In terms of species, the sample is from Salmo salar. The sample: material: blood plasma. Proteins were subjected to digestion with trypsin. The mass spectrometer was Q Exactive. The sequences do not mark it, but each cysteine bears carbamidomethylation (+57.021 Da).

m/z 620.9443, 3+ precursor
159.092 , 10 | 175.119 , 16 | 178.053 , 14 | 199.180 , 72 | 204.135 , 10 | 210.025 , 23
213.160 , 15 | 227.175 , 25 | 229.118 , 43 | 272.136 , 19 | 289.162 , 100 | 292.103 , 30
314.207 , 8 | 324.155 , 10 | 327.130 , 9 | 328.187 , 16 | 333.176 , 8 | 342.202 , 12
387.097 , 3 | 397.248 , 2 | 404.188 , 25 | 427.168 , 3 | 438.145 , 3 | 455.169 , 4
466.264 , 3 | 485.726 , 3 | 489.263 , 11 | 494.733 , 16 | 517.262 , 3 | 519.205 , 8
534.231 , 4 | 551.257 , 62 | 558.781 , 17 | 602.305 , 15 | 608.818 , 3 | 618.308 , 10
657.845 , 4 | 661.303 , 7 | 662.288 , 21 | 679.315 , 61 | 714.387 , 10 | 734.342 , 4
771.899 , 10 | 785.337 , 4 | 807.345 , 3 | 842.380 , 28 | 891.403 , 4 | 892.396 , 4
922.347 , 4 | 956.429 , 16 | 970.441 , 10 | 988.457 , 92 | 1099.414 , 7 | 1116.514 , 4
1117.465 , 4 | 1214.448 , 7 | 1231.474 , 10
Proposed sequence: LISSTQDCNYQFDNR
P(correct): 99%
Formula: C77H117N23O29S
Intensity explained: 51%
Backbone bonds with an ion: 10 of 14
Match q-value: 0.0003
Precursor neutral mass: 1859.811 Da
Stretches of unproven order: S4-Q6, D7-C8
Marked peaks:
175.119,y1
199.180,a2
227.175,b2
272.136,y2-NH3
289.162,y2
314.207,b3
404.188,y3
438.145,internal CNY
534.231,y4-NH3
551.257,y4
661.303,y5-H2O
662.288,y5-NH3
679.315,y5
842.380,y6
956.429,y7
1214.448,y9-NH3
1231.474,y9